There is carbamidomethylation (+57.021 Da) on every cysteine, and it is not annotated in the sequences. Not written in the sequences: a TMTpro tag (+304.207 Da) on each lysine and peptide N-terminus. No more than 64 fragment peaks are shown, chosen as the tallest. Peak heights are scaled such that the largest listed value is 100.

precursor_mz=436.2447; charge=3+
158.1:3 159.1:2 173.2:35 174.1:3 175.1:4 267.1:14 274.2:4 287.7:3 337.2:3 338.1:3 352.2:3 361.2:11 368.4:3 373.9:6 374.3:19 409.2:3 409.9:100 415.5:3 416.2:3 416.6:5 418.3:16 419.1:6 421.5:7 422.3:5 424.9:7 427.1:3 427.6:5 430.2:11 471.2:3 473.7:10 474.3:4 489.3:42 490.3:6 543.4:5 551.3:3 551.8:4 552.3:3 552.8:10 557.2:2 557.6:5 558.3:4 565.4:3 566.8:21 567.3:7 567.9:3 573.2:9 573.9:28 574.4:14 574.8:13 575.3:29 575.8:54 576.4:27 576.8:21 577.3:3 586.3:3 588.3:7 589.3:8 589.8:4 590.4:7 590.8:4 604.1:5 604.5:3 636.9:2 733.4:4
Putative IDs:
  LREDQWR, probability 99%
Formula: C51[13C]7H92N16[15N]2O16; Calculated monoisotopic mass: 1305.7114 Da; Precursor mass error: +0.6 ppm; Share of listed intensity explained: 34%; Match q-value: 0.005; Source protein: DNA 3'-5' helicase (KY5_5947c, A0A291QHP7); Location: 36-42; Organism: Streptomyces formicae; Neutral mass: 1305.712 Da
Annotated peaks:
| m/z | ion |
|---|---|
| 409.9 | b4(2+) |
| 489.3 | y3 |
| 566.8 | b6(2+) |
| 418.3 | b1 |
| 574.4 | b2 |
| 361.2 | y2 |
| 473.7 | b5(2+) |
| 490.3 | y3 iso1 |
| 175.1 | y1 |
| 733.4 | y5 |

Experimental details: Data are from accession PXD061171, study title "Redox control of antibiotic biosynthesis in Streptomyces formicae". Taxon: Streptomyces formicae. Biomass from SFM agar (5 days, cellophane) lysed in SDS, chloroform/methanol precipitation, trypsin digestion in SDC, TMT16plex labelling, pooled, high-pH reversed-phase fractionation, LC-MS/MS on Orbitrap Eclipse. The sample: material: whole-cell biomass; medium: SFM agar; time: 5 days growth. The proteins were cleaved with trypsin. Fragment spectra were generated by CID and measured on Orbitrap Eclipse. Fragment tolerance: 0.5 m/z.